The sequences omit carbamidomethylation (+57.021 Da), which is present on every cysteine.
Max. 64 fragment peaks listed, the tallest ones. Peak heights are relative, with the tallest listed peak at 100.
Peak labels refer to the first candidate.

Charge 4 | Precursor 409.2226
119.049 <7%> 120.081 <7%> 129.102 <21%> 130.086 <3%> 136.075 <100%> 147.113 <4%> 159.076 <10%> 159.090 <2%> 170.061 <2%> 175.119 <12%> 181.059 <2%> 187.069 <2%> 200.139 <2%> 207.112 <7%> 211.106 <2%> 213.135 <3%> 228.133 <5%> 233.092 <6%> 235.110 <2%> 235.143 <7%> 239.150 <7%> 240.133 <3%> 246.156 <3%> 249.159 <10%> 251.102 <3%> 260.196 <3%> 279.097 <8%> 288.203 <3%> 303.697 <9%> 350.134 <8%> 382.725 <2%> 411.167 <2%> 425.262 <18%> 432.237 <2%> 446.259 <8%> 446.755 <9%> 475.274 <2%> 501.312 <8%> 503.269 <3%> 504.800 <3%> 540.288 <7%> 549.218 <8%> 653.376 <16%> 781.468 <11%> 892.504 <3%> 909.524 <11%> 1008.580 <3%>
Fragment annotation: 175.119 (y1 +R) | 288.203 (y2 +L) | 425.262 (y3 +H) | 213.135 (y3++) | 540.288 (y4 +D) | 653.376 (y5 +L) | 781.468 (y6 +K) | 909.524 (y7 +Q) | 504.800 (y8++ +V) | 382.725 (y6-NH3++) | 892.504 (y7-NH3) | 446.259 (y7-H2O++) | 446.755 (y7-NH3++) | 249.159 (a2) | 159.076 (internal DA-CO) | 187.069 (internal DA) | 200.139 (internal VQ-CO) | 207.112 (internal AY-CO) | 228.133 (internal VQ) | 235.110 (internal AY) | 251.102 (internal YD-CO) | 279.097 (internal YD) | 350.134 (internal YDA) | 136.075 (imm. Y)
Ranked matches:
- LYDAYVQKLDHLR	0.99
Chemical formula: C75H116N20O21
Theoretical neutral mass: 1632.8624 Da
Error: -0.7 ppm
Matched intensity: 69%
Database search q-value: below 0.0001
From protein: Exodeoxyribonuclease 7 large subunit (xseA, Q8DVB5)
Protein's organism: Streptococcus mutans
Precursor neutral mass: 1632.861 Da
Order not fixed by the main ion series: L1-Y5

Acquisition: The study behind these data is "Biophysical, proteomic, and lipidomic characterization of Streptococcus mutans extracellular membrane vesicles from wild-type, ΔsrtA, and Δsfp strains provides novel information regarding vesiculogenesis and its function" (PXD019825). In terms of species, the sample is from Streptococcus mutans serotype C. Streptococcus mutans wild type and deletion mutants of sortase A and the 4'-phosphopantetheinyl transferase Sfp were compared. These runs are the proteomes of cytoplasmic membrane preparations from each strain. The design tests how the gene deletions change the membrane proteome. Sample conditions: material: cytoplasmic membrane; medium: Terleckyj defined medium; genotype: sfp deletion. Enzyme used for proteolysis: trypsin. The mass spectrometer was Q Exactive HF.